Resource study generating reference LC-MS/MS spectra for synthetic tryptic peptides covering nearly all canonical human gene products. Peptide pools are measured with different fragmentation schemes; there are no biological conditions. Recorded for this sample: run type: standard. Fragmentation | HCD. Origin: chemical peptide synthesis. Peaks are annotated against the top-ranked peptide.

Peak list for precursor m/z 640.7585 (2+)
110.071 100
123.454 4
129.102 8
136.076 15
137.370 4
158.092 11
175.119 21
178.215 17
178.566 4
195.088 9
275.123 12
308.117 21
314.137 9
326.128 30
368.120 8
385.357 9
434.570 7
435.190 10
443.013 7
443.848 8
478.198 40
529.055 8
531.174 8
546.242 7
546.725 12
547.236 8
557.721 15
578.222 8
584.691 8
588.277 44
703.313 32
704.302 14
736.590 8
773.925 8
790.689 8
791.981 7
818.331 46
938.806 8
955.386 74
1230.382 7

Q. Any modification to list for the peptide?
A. No, there is none to report.

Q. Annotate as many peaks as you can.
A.
110.071: immonium H
136.076: immonium Y
158.092: y1-NH3
175.119: y1
195.088: internal GH
275.123: internal HH
308.117: b3-H2O
326.128: b3
368.120: internal HDD
478.198: y7++
546.725: y8++
588.277: y4
818.331: y6
955.386: y7

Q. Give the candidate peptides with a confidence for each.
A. MGHHDDYYSR
Assignment confidence: confident, 99%

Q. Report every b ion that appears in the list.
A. b3.

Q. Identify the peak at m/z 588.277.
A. That's y4 at m/z 588.277, in other words the last 4 residues (YYSR), charge 1+.

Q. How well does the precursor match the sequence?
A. That is an error of -1.2 ppm, since the calculated m/z is 640.7593.